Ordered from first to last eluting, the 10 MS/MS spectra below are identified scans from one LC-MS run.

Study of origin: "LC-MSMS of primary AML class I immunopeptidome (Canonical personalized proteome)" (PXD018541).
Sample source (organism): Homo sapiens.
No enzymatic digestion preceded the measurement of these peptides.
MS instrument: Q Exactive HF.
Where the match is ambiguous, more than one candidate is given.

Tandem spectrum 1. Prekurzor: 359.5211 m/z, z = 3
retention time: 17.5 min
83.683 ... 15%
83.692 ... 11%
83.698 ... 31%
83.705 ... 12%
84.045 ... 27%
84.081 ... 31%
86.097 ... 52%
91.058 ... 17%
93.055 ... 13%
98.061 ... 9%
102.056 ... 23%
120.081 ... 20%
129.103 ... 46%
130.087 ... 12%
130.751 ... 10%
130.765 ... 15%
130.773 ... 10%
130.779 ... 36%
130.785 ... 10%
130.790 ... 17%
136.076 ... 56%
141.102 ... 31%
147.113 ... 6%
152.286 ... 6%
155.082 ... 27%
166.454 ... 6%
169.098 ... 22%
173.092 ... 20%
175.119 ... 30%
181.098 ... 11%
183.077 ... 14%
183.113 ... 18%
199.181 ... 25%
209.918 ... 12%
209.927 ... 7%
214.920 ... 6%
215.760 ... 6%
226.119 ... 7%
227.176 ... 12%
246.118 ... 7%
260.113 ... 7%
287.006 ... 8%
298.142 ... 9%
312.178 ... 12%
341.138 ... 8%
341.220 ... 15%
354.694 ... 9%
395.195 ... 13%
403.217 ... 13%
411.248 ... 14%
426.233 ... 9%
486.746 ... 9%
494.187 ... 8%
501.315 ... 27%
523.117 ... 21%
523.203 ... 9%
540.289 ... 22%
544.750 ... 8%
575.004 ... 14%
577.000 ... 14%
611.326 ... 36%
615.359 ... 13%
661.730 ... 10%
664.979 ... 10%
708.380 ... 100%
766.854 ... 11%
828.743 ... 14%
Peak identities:
175.12: y1
312.18: y2
411.25: y3
540.29: y4
611.33: y5
708.38: y6
354.69: y6^2
403.22: y7^2
183.08: b2-H2O
102.06: a1
173.09: a2
298.14: int(PAE)
395.20: int(PPAE)
84.05: imm E-H2O
Ranked matches:
1) EAAPPAEVHR - confident

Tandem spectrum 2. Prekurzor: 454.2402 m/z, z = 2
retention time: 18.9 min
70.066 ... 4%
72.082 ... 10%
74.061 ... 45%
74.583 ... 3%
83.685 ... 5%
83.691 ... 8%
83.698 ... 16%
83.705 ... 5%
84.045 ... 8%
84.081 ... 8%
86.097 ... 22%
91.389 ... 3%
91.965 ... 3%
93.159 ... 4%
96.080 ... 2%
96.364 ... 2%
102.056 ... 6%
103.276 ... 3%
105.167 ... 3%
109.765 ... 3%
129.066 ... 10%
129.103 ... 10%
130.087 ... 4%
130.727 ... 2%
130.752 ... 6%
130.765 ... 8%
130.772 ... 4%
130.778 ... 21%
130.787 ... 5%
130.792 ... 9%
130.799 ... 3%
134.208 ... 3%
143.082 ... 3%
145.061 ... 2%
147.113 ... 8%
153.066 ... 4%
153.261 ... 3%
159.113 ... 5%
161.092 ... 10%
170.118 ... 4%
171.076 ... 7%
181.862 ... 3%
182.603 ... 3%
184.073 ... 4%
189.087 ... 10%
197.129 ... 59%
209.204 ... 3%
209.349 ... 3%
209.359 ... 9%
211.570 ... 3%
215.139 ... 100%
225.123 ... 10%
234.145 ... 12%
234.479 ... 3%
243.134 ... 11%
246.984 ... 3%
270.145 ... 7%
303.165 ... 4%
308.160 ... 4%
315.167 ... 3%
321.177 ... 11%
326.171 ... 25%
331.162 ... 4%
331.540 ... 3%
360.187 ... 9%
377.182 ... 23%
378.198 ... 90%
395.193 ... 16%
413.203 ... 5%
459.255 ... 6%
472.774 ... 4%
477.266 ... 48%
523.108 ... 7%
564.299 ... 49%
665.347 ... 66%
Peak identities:
147.11: y1
234.15: y2
321.18: y3
378.20: y4
477.27: y5
564.30: y6
665.35: y7
243.13: b2
129.10: y1-H2O
130.09: y1-NH3
303.17: y3-H2O
360.19: y4-H2O
459.26: y5-H2O
225.12: b2-H2O
326.17: b3-H2O
413.20: b4-H2O
102.06: a1
215.14: a2
145.06: int(GS)
161.09: int(TS-CO)
171.08: int(TS-H2O)
189.09: int(TS)
331.16: int(SVGS)
72.08: imm V
74.06: imm T
84.05: imm E-H2O
84.08: imm K-NH3
86.10: imm L/I
Ranked matches:
1) EITSVGSSK - confident

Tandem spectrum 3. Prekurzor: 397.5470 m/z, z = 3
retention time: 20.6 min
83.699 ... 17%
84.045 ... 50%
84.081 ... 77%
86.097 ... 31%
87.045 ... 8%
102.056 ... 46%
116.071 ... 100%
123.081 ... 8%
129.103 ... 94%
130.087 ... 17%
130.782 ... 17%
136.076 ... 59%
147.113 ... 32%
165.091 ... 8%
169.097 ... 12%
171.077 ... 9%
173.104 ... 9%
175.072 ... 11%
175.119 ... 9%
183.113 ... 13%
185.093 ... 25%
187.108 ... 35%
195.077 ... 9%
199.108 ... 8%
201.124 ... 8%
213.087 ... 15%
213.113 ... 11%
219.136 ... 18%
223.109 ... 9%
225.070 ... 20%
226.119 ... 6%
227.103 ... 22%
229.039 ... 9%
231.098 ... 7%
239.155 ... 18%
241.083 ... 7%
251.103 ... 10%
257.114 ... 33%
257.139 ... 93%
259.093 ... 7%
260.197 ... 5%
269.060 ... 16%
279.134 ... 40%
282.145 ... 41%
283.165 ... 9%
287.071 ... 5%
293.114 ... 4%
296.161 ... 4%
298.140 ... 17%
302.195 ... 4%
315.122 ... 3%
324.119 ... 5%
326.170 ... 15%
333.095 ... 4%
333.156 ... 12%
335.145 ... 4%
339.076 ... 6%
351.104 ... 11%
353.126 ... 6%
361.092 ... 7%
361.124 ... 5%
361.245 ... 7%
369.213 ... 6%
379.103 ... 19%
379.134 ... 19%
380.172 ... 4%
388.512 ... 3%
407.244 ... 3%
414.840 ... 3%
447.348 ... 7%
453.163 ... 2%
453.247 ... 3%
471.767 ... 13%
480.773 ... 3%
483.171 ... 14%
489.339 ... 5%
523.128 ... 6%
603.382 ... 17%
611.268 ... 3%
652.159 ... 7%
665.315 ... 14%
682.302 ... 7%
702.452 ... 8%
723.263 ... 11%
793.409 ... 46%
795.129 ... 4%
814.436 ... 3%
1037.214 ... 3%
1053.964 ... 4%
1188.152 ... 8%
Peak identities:
147.11: y1
260.20: y2
361.25: y3
489.34: y4
603.38: y5
302.20: y5^2
702.45: y6
480.77: y8^2
231.10: b2
129.10: y1-H2O
130.09: y1-NH3
407.24: y7-H2O^2
471.77: y8-H2O^2
213.09: b2-H2O
102.06: a1
84.05: imm E-H2O
84.08: imm K-NH3
86.10: imm L/I
Ranked matches:
1) ETEEVNKTLK - fairly confident

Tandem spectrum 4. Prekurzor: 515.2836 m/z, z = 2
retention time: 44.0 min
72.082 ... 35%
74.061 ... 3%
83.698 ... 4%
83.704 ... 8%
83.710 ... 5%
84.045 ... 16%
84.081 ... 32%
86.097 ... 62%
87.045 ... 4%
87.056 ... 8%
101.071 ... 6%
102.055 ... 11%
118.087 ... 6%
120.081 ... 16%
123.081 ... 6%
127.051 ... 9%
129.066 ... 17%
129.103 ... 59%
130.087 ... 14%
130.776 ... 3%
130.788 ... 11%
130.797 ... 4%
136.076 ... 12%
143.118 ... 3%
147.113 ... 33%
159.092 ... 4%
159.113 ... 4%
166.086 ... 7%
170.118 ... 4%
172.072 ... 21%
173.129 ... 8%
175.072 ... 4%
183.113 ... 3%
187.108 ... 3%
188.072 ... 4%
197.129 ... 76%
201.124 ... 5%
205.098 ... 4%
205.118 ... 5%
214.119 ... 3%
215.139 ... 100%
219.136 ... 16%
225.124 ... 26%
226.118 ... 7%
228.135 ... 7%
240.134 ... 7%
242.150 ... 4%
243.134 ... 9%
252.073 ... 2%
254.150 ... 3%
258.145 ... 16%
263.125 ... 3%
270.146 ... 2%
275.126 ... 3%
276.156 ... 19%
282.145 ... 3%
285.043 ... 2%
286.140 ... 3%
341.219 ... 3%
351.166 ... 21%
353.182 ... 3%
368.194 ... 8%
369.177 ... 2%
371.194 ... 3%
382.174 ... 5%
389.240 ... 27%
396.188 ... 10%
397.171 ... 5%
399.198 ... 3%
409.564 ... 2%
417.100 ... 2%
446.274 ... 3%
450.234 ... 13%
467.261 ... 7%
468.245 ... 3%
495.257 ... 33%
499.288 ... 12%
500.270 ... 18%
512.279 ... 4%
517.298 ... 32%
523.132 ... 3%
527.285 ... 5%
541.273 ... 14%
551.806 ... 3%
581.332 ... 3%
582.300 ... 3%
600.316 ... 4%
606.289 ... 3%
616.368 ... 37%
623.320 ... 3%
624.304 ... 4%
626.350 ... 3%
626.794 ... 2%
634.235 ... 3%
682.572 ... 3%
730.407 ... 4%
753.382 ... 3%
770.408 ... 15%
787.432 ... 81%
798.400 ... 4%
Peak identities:
147.11: y1
276.16: y2
389.24: y3
517.30: y4
616.37: y5
730.41: y6
787.43: y7
243.13: b2
129.10: y1-H2O
130.09: y1-NH3
258.15: y2-H2O
499.29: y4-H2O
500.27: y4-NH3
770.41: y7-NH3
225.12: b2-H2O
282.15: b3-H2O
396.19: b4-H2O
397.17: b4-NH3
495.26: b5-H2O
623.32: b6-H2O
624.30: b6-NH3
102.06: a1
215.14: a2
172.07: int(GN)
214.12: int(NV)
228.14: int(VQ)
242.15: int(QL)
341.22: int(VQL)
353.18: int(QLE-H2O)
371.19: int(QLE)
399.20: int(GNVQ)
72.08: imm V
84.05: imm E-H2O
84.08: imm K-NH3
86.10: imm L/I
87.06: imm N
101.07: imm Q
Ranked matches:
1) EIGNVQLEK - confident

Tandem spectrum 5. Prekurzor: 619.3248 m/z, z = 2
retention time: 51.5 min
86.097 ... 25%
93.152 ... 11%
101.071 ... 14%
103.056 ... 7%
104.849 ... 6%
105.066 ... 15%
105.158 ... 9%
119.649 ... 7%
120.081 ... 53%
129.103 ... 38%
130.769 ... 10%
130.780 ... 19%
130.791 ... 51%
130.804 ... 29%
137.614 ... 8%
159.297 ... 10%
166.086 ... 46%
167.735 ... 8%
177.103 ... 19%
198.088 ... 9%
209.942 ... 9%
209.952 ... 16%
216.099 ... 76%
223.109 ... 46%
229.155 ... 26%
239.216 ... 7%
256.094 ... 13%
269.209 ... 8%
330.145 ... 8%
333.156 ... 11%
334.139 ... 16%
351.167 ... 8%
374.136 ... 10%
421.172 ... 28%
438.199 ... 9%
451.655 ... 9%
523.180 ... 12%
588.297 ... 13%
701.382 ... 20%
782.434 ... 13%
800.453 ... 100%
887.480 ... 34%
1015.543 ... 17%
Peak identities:
166.09: y1
223.11: y2
351.17: y3
438.20: y4
588.30: b5
701.38: b6
800.45: b7
887.48: b8
1015.54: b9
333.16: y3-H2O
334.14: y3-NH3
421.17: y4-NH3
782.43: b7-H2O
198.09: int(SQ-H2O)
216.10: int(SQ)
86.10: imm L/I
101.07: imm Q
120.08: imm F
Ranked matches:
1) KSKEDLVSQGF - confident

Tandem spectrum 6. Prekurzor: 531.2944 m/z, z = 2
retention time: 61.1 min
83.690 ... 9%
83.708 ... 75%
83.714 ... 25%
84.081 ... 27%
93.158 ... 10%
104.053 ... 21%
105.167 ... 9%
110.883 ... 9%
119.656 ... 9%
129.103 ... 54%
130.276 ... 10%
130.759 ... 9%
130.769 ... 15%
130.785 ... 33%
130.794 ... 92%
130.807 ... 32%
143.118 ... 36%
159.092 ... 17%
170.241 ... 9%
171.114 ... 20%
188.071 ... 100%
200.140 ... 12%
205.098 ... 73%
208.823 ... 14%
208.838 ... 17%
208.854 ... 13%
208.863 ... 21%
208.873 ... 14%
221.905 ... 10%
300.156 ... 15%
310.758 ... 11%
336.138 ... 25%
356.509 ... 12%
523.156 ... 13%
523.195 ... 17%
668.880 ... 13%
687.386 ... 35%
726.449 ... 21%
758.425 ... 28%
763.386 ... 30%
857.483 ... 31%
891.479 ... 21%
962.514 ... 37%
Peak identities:
205.10: y1
336.14: y2
763.39: y6
891.48: y7
962.51: y8
171.11: b2
726.45: b7
857.48: b8
143.12: a2
300.16: int(LGE)
84.08: imm K-NH3
104.05: imm M
159.09: imm W
Ranked matches:
1) VAKKLGEMW - confident

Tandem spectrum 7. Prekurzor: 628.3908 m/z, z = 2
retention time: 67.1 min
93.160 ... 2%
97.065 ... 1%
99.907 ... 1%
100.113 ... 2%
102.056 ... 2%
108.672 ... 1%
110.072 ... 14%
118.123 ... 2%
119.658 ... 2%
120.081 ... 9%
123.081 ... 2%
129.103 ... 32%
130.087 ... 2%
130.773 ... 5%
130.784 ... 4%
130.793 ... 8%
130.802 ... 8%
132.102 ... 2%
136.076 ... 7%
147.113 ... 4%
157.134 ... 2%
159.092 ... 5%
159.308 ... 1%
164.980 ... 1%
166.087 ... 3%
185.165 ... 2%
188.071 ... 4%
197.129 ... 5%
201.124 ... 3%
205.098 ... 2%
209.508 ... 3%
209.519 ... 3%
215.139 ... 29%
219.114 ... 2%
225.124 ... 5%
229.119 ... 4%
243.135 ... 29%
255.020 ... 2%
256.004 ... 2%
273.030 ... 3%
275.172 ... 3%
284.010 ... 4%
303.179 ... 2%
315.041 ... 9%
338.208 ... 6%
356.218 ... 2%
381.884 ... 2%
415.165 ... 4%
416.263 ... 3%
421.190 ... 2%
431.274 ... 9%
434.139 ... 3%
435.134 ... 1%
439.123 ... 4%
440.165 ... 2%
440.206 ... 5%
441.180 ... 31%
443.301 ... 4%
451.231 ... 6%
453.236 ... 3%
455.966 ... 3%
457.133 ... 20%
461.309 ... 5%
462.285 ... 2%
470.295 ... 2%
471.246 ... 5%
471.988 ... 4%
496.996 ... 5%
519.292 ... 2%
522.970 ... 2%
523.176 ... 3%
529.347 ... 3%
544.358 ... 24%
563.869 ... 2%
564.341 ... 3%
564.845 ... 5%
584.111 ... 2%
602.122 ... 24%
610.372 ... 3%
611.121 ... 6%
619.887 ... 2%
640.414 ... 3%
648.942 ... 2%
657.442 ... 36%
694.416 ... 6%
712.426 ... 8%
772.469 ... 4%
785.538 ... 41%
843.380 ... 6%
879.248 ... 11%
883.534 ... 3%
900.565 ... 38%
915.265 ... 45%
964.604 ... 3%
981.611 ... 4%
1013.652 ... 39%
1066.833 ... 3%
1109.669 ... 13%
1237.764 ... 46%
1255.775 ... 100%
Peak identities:
147.11: y1
275.17: y2
431.27: y3
544.36: y4
657.44: y5
785.54: y6
900.57: y7
1013.65: y8
563.87: y9^2
243.14: b2
356.22: b3
471.25: b4
712.43: b6
981.61: b8
1109.67: b9
129.10: y1-H2O
130.09: y1-NH3
640.41: y5-NH3
883.53: y7-NH3
225.12: b2-H2O
338.21: b3-H2O
453.24: b4-H2O
694.42: b6-H2O
102.06: a1
215.14: a2
1255.78: precursor
470.30: int(LLDK)
Ranked matches:
1) ELLDKILRQK - confident

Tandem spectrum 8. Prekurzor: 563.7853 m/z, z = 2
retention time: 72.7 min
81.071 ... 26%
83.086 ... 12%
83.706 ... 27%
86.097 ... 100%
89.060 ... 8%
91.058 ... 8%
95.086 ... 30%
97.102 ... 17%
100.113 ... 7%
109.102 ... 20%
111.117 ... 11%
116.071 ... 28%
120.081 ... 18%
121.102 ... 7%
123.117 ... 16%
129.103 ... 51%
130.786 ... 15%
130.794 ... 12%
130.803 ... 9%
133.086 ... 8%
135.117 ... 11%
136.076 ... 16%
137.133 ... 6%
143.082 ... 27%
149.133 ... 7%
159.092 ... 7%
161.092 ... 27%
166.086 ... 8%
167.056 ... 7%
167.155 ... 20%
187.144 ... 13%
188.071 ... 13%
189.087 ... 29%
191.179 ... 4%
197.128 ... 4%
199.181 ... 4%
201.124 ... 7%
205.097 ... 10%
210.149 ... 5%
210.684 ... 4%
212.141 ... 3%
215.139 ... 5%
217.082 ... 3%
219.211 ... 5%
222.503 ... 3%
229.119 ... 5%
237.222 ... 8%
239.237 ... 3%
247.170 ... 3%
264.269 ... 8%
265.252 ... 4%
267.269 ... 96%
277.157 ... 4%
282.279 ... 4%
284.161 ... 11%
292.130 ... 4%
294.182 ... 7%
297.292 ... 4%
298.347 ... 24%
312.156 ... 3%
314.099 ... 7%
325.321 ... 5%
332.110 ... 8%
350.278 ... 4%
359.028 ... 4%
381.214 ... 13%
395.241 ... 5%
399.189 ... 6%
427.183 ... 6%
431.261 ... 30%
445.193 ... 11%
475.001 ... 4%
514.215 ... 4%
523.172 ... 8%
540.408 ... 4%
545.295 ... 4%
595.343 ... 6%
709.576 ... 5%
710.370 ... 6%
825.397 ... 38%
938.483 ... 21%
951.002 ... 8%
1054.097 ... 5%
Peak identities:
166.09: y1
294.18: y2
381.21: y3
595.34: y5
710.37: y6
825.40: y7
938.48: y8
189.09: b2
277.16: y2-NH3
284.16: b3-H2O
399.19: b4-H2O
514.22: b5-H2O
161.09: a2
314.10: int(DDT-H2O)
332.11: int(DDT)
445.19: int(TIDD)
86.10: imm L/I
120.08: imm F
Ranked matches:
1) STIDDTISKF - confident

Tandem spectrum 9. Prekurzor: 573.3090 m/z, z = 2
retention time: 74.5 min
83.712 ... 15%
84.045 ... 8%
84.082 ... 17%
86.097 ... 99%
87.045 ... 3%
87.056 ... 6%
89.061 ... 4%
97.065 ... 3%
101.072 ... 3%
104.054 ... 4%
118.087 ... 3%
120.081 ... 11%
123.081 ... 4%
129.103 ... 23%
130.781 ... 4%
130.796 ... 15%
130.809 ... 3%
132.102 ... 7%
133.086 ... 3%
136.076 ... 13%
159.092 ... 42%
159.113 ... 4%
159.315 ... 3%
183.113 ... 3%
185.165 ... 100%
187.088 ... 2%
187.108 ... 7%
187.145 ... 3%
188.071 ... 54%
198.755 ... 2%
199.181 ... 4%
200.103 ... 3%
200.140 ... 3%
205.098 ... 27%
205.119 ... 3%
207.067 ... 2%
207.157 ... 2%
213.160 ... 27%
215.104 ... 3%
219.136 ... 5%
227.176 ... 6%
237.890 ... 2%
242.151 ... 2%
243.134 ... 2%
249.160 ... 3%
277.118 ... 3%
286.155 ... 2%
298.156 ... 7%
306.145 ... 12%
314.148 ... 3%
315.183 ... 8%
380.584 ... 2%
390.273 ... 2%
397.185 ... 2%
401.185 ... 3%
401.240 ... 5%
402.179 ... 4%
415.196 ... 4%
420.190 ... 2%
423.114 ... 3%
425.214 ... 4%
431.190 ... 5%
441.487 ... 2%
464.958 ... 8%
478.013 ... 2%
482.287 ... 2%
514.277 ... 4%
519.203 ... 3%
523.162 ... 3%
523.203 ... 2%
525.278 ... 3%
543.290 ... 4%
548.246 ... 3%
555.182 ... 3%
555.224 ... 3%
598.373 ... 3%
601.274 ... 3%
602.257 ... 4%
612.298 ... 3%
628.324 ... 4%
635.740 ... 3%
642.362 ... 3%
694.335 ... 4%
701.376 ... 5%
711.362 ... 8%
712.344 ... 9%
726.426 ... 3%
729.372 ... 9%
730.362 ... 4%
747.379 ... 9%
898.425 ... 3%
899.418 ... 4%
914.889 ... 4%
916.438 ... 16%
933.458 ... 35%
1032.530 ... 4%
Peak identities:
205.10: y1
306.15: y2
420.19: y3
548.25: y4
747.38: y6
933.46: y7
1032.53: y8
213.16: b2
598.37: b5
726.43: b6
187.09: y1-H2O
402.18: y3-H2O
601.27: y5-H2O
602.26: y5-NH3
729.37: y6-H2O
916.44: y7-NH3
185.17: a2
200.10: int(AQ)
200.14: int(KA)
286.16: int(VW)
314.15: int(AQN)
315.18: int(WK)
415.20: int(AQNT)
514.28: int(WKAQ)
84.05: imm Q-NH3
84.08: imm K-NH3
86.10: imm L/I
87.06: imm N
101.07: imm Q
159.09: imm W
Ranked matches:
1) LVWKAQNTW - confident

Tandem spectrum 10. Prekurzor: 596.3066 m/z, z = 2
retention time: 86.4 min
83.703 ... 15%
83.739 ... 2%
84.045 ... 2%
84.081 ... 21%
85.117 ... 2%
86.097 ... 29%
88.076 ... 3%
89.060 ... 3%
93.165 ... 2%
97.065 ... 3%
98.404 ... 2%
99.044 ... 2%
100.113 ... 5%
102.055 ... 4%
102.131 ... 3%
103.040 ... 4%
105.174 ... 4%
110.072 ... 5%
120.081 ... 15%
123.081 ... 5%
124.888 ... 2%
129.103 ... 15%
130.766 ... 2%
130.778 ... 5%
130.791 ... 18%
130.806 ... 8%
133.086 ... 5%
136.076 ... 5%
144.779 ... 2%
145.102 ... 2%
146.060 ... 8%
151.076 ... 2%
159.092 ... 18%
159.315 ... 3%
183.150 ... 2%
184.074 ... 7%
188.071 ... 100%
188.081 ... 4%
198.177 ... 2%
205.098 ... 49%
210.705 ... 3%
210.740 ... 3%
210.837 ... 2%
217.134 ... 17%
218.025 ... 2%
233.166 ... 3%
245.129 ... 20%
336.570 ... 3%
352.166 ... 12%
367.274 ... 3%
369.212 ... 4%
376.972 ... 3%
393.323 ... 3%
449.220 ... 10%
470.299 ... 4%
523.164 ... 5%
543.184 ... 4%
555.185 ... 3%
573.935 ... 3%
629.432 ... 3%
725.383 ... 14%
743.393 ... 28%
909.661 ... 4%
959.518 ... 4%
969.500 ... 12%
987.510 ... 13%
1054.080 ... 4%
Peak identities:
205.10: y1
352.17: y2
449.22: y3
470.30: b4
743.39: b7
987.51: b9
725.38: b7-H2O
969.50: b9-H2O
959.52: a9
84.05: imm E-H2O
84.08: imm K-NH3
86.10: imm L/I
102.06: imm E
120.08: imm F
159.09: imm W
Ranked matches:
1) KVLEDGTPFW - fairly confident